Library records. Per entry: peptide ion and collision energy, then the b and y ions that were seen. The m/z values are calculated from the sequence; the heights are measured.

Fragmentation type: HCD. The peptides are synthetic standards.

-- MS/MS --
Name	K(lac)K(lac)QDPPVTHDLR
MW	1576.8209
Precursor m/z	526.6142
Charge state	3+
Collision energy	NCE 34
m/z	I(rel)	assignment
175.119	248	y1+
201.123	86	b2++
270.648	104	y4++
288.203	845	y2+
321.172	101	y5++
322.666	43	b4++
370.706	9	y6++
371.193	67	b5++
401.239	409	b2+
403.230	111	y3+
419.233	294	y7++
467.759	999	y8++
525.272	18	y9++
529.298	108	b3+
540.289	201	y4+
588.306	11	b9++
589.302	16	y10++
641.337	564	y5+
644.325	630	b4+
689.360	17	y11++
740.405	210	y6+
741.378	183	b5+
837.458	451	y7+
934.510	230	y8+
937.499	23	b7+
1038.547	13	b8+
1049.537	22	y9+

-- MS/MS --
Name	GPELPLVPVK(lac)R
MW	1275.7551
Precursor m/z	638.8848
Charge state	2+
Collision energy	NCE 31
m/z	I(rel)	assignment
155.081	275	b2+
175.119	108	y1+
284.124	600	b3+
335.716	6	y5++
375.235	13	y2+
392.258	2	y6++
397.208	77	b4+
440.784	82	y7++
474.303	12	y3+
494.261	13	b5+
497.326	2	y8++
571.356	244	y4+
607.345	31	b6+
670.425	83	y5+
706.413	17	b7+
783.509	57	y6+
803.466	4	b8+
880.561	999	y7+
993.646	44	y8+
1122.688	26	y9+

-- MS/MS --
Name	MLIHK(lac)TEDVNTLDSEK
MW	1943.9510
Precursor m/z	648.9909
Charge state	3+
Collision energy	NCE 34
m/z	I(rel)	assignment
147.113	465	y1+
245.132	262	b2+
276.155	107	y2+
363.187	461	y3+
398.723	52	b6++
463.244	45	b7++
478.214	576	y4+
495.275	180	b4+
520.758	190	b8++
591.298	501	y5+
677.837	36	b11++
692.346	495	y6+
695.391	298	b5+
794.378	167	y13++
796.439	146	b6+
806.389	820	y7+
905.457	115	y8+
907.463	191	y15++
925.481	158	b7+
1020.484	144	y9+
1040.508	999	b8+
1139.577	186	b9+
1149.527	63	y10+
1250.575	84	y11+
1253.620	49	b10+
1450.691	52	y12+

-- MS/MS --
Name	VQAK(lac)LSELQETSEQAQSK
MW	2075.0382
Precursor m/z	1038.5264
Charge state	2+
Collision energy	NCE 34
m/z	I(rel)	assignment
147.113	136	y1+
228.134	999	b2+
234.145	168	y2+
299.171	563	b3+
362.203	202	y3+
433.241	384	y4+
499.287	511	b4+
561.299	284	y5+
690.342	205	y6+
777.374	319	y7+
878.421	299	y8+
1007.464	391	y9+
1135.523	302	y10+
1248.607	474	y11+
1464.681	663	y13+
1577.765	322	y14+
1848.919	177	y16+

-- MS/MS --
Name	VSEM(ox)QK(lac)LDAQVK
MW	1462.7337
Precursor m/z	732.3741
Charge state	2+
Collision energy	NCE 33
m/z	I(rel)	assignment
147.113	323	y1+
187.108	138	b2+
246.181	333	y2+
316.150	112	b3+
374.240	159	y3+
396.184	18	b6++
437.256	12	y7++
445.277	566	y4+
463.186	95	b4+
501.285	37	y8++
560.304	740	y5+
574.803	220	y9++
591.244	57	b5+
639.324	17	y10++
673.388	999	y6+
682.840	48	y11++
791.360	81	b6+
873.504	685	y7+
904.444	35	b7+
1001.563	391	y8+
1019.471	41	b8+
1090.509	28	b9+
1148.598	220	y9+
1218.567	23	b10+
1277.641	58	y10+
1364.673	88	y11+

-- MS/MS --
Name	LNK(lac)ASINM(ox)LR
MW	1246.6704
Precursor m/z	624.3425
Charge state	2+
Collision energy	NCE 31
m/z	I(rel)	assignment
175.119	999	y1+
228.134	162	b2+
288.203	125	y2+
375.202	16	y6++
428.250	560	b3+
435.238	71	y3+
510.779	22	y8++
549.281	406	y4+
586.320	124	b5+
662.365	219	y5+
749.397	742	y6+
820.435	857	y7+
960.482	28	b8+
1020.551	232	y8+

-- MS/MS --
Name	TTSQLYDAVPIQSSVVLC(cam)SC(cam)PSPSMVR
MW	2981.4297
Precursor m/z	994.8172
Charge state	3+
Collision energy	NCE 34
m/z	I(rel)	assignment
175.119	999	y1+
203.103	90	b2+
418.193	108	b4+
589.313	258	y5+
773.397	599	y7+
880.405	116	b8+
933.428	200	y8+
1020.460	309	y9+
1180.491	422	y10+
1293.575	277	y11+
1392.643	265	y12+
1491.712	109	y13+
1491.733	109	b14+